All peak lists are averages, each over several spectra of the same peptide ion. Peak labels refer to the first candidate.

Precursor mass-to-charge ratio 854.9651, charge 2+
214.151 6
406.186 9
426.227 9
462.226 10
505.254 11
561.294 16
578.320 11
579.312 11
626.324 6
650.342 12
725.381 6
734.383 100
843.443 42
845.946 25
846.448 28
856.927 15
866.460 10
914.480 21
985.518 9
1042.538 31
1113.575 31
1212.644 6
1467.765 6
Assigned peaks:
  734.383 y17++
  843.443 y9+
  1042.538 y12+
  1113.575 y13+
  846.448 precursor-NH3++
  845.946 precursor-H2O++
  914.480 y10+
  650.342 y15++
  505.254 y5+
  578.320 b6-H2O+
  866.460 b10+
  985.518 y11+
  406.186 y4+
  426.227 int. PASVA
  214.151 a2+
  725.381 y17-H2O++
  1212.644 y14+
  1467.765 y17+
What it could be: {"QIPASVAGAAPAAVVSN(+0.98)GK": "99%"}
Mods: deamidation on N17; Bond coverage: 10 of 18

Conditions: The sample originates from Zea mays. Ion dissociation was performed by CID.